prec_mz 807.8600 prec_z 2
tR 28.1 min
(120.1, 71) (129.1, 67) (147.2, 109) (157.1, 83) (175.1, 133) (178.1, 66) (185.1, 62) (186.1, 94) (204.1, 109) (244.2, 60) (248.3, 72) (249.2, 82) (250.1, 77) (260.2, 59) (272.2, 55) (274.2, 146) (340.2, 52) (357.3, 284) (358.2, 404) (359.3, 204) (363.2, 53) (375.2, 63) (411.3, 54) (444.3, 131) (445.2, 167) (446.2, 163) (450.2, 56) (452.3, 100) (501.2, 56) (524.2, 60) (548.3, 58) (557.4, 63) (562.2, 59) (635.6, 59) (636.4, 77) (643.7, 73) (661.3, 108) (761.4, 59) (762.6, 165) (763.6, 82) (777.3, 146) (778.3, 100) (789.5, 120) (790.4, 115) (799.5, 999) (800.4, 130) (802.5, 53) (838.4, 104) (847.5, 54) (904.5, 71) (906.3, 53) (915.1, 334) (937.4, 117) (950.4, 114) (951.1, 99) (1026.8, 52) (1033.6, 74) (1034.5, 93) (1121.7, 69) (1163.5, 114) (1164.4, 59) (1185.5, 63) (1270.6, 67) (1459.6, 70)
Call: RC(+57.02)LAFEC(+57.02)PENYR
Reliability: 0.99
Other contenders: none close
Modifications: carbamidomethylation on C2 and carbamidomethylation on C7
Bonds covered: 7 of 11
Observed mass: 1613.705 Da
Specificity: one end was not made by the enzyme
Order taken from the database: R1-L3, F5-E6, N10-Y11
Annotated peaks:
120.1 → Imm-F
129.1 → a1
157.1 → y1-H2O
175.1 → y1
452.3 → y3
501.2 → b4
661.3 → y5-NH3
777.3 → b6
838.4 → y6
937.4 → b7
950.4 → y7-NH3
1034.5 → b8
1163.5 → b9
1164.4 → b9 isotope
1185.5 → y9

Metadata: The sample originates from Homo sapiens. Enzyme: trypsin. Instrument = Orbitrap Fusion Lumos; fragmentation = HCD. The fragment scans are low resolution (about ±0.5 m/z).